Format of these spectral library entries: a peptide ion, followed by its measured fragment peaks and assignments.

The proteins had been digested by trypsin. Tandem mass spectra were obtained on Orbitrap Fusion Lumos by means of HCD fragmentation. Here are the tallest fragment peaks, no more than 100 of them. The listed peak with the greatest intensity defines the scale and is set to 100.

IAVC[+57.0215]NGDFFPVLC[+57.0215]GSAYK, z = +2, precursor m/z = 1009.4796
117.103: 3%,
120.081: 7% [immonium F],
129.103: 8% [y1-H2O],
130.087: 3% [y1-NH3],
133.044: 9% [immonium C(cam)],
136.076: 11% [immonium Y],
143.118: 3%,
147.113: 7% [y1],
157.134: 17% [a2],
169.134: 3% [internal PV-CO],
173.093: 5%,
173.448: 3%,
175.120: 4%,
185.129: 34% [b2],
187.145: 3%,
197.129: 3% [internal PV],
199.108: 3%,
200.104: 3%,
201.124: 4%,
215.140: 4%,
232.112: 3% [internal VC[+57.0215]-CO],
239.176: 7%,
243.081: 2%,
244.130: 20%,
258.055: 3%,
260.107: 10% [internal VC[+57.0215]],
268.167: 3%,
275.082: 10% [internal C[+57.0215]N],
278.115: 3%,
284.198: 12% [b3],
299.172: 2%,
301.225: 3%,
310.177: 8% [y2],
310.214: 2% [internal PVL],
329.220: 9%,
331.145: 5% [internal AVC[+57.0215]],
332.104: 5% [internal C[+57.0215]NG],
339.204: 2%,
345.161: 4%,
353.220: 3%,
357.215: 20%,
358.119: 2%,
368.194: 2%,
374.151: 3% [internal VC[+57.0215]N],
381.215: 5% [y3],
430.105: 8%,
444.229: 3% [b4],
447.131: 15% [internal C[+57.0215]NGD],
450.236: 3% [y4-H2O],
468.247: 4% [y4],
470.299: 2%,
525.269: 17% [y5],
541.246: 3% [b5-NH3],
546.200: 6%,
549.179: 3%,
566.205: 2%,
570.273: 2%,
577.174: 4%,
582.281: 3%,
594.200: 4%,
598.268: 6% [b6-NH3],
617.236: 2%,
653.316: 5%,
656.400: 3%,
667.325: 3%,
685.300: 27% [y6],
698.360: 3%,
713.291: 6% [b7-NH3],
724.243: 4%,
730.321: 4% [b7],
741.269: 2%,
774.409: 6%,
789.412: 3%,
798.384: 25% [y7],
808.458: 2%,
832.385: 2%,
848.401: 4%,
860.372: 3% [b8-NH3],
877.392: 3% [b8],
897.452: 5% [y8],
923.479: 2%,
966.518: 3%,
976.492: 3% [y9-H2O],
994.505: 100% [y9],
1011.574: 14%,
1024.460: 3% [b9],
1071.616: 3%,
1122.577: 2%,
1141.574: 30% [y10],
1171.598: 4%,
1223.626: 2%,
1288.643: 16% [y11],
1403.670: 6% [y12],
1404.673: 6% [y12+i],
1422.680: 3%,
1460.691: 11% [y13],
1547.809: 13%,
1548.812: 14%,
1574.734: 8% [y14],
1734.767: 3% [y15]
Estimated probability: 0.99

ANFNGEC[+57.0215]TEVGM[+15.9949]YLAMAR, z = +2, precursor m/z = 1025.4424
110.072: 22%,
116.071: 18%,
120.081: 59% [immonium F],
129.103: 62%,
130.087: 15%,
136.076: 72% [immonium Y],
141.066: 11%,
143.118: 14%,
147.113: 23%,
157.134: 15%,
159.092: 21%,
169.061: 19% [b2-NH3],
169.134: 11%,
173.450: 40%,
175.119: 62% [y1],
183.149: 18%,
185.129: 12%,
185.165: 27%,
186.088: 39% [b2],
187.072: 14%,
197.129: 13%,
199.108: 13%,
199.181: 11%,
200.103: 10%,
200.140: 10%,
201.124: 18%,
211.145: 19%,
213.087: 14%,
213.160: 22%,
226.119: 20%,
227.103: 15%,
228.135: 16%,
229.119: 10%,
242.151: 13%,
246.157: 28% [y2],
249.160: 10%,
262.119: 18%,
270.109: 10%,
271.178: 10%,
288.135: 12%,
299.173: 12%,
300.156: 10%,
301.116: 11% [internal NGE],
329.147: 12%,
333.157: 22% [b3],
372.225: 20%,
377.198: 33% [y3],
448.235: 39% [y4],
457.206: 20%,
487.197: 11% [b5-NH3],
528.243: 13%,
545.305: 35%,
556.272: 14%,
561.318: 18% [y5],
562.289: 34%,
571.217: 11%,
616.238: 13% [b6-NH3],
627.311: 21%,
669.360: 13%,
724.383: 22% [y6],
740.341: 15%,
836.444: 10%,
864.442: 42% [y8-CH4SO],
872.420: 12%,
896.432: 10%,
928.440: 63% [y8],
963.508: 21% [y9-CH4SO],
1018.017: 16%,
1027.513: 38% [y9],
1028.029: 18%,
1030.526: 13%,
1034.034: 12%,
1063.485: 10%,
1064.521: 100%,
1077.592: 12%,
1085.564: 15%,
1092.547: 14% [y10-CH4SO],
1098.625: 31%,
1135.578: 19%,
1138.542: 10% [y10-H2O],
1146.586: 12%,
1156.549: 24% [y10],
1162.587: 15%,
1193.595: 18% [y11-CH4SO],
1195.579: 10%,
1211.589: 52%,
1257.596: 19% [y11],
1260.614: 13%,
1293.621: 10%,
1310.655: 19%,
1311.660: 20%,
1334.603: 12%,
1347.654: 12%,
1353.624: 16% [y12-CH4SO],
1354.633: 18% [y12-CH4SO+i],
1381.691: 14%,
1411.709: 13%,
1417.631: 25% [y12],
1448.704: 14%,
1484.705: 11%
Estimated probability: 0.99

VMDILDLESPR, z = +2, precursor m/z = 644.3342
101.071: 5%,
102.055: 4% [immonium E],
104.053: 9% [immonium M],
110.072: 5%,
120.081: 19%,
129.103: 20%,
130.087: 6%,
131.118: 13%,
136.076: 52%,
143.119: 4%,
147.113: 15%,
155.082: 5%,
155.118: 63%,
157.134: 5%,
159.077: 4%,
171.077: 41%,
171.113: 4%,
173.129: 8%,
175.120: 10% [y1],
183.114: 5%,
185.166: 11%,
187.145: 14%,
197.129: 4%,
199.181: 5%,
200.140: 22%,
201.124: 26%,
203.122: 100% [a2],
205.118: 4%,
213.161: 5%,
215.140: 9%,
217.138: 4%,
219.081: 55%,
225.124: 12%,
226.120: 9%,
227.176: 4%,
228.135: 8%,
229.119: 9%,
231.117: 29% [b2],
237.124: 5%,
242.151: 29%,
243.135: 5%,
247.076: 29%,
249.161: 18%,
255.146: 5% [y2-NH3],
272.173: 15% [y2],
277.156: 11%,
310.178: 10%,
341.220: 4%,
342.204: 8% [internal DIL],
346.145: 97% [b3],
348.142: 5%,
357.161: 4%,
359.205: 31% [y3],
360.160: 16% [internal MDI],
411.226: 9%,
427.230: 11%,
431.234: 21% [a4],
456.230: 5%,
459.229: 16% [b4],
473.245: 6% [internal MDIL],
488.249: 22% [y4],
524.310: 4%,
524.786: 43%,
579.810: 4%,
593.343: 13%,
601.333: 40% [y5],
613.260: 5%,
655.351: 4%,
667.863: 9%,
687.341: 4% [b6],
692.411: 9%,
702.380: 8%,
716.360: 85% [y6],
725.376: 19%,
726.345: 11%,
756.399: 6%,
780.893: 13%,
789.898: 80%,
790.410: 5%,
801.447: 6%,
823.452: 6%,
829.444: 95% [y7],
834.445: 4%,
837.434: 9%,
839.428: 6%,
846.440: 91%,
853.451: 12%,
888.479: 6%,
916.495: 11%,
942.528: 26% [y8],
951.511: 8%,
966.535: 5%,
971.486: 4%,
972.412: 6%,
989.529: 7%,
1015.562: 9%,
1048.564: 63%,
1057.556: 81% [y9],
1168.572: 3%,
1188.596: 7% [y10]
Estimated probability: 0.99